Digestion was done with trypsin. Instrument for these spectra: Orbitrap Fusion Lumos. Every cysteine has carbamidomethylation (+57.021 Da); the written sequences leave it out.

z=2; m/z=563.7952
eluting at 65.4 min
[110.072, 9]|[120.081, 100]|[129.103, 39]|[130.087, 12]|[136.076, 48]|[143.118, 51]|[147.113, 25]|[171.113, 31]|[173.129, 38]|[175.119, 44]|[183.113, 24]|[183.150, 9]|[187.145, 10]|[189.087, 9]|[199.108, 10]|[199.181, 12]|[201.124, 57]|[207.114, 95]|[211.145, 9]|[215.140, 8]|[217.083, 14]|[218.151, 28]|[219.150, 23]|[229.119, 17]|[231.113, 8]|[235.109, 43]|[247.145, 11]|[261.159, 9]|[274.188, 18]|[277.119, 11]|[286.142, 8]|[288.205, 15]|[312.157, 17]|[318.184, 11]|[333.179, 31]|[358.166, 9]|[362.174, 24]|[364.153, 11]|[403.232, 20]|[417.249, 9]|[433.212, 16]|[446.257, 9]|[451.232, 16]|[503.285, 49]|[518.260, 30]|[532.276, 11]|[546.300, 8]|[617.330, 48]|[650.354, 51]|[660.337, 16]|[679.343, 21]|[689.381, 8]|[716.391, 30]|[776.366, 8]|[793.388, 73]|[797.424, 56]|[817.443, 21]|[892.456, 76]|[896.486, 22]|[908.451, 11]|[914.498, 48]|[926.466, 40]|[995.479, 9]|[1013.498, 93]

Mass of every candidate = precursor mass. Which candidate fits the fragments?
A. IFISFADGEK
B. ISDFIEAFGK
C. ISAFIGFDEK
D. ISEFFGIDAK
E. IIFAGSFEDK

D (ISEFFGIDAK).

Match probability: 0.99
Fragment annotation: 120.081 [Imm-F] | 129.103 [y_1-H2O] | 130.087 [y_1-NH3] | 147.113 [y_1] | 173.129 [a_2] | 183.113 [b_2-H2O] | 201.124 [b_2] | 218.151 [y_2] | 286.142 [internal-GID] | 312.157 [b_3-H2O] | 318.184 [internal-FGI] | 333.179 [y_3] | 364.153 [internal-SEF] | 433.212 [internal-FGID] | 503.285 [y_5] | 650.354 [y_6] | 797.424 [y_7] | 908.451 [y_8-H2O] | 926.466 [y_8] | 995.479 [y_9-H2O] | 1013.498 [y_9]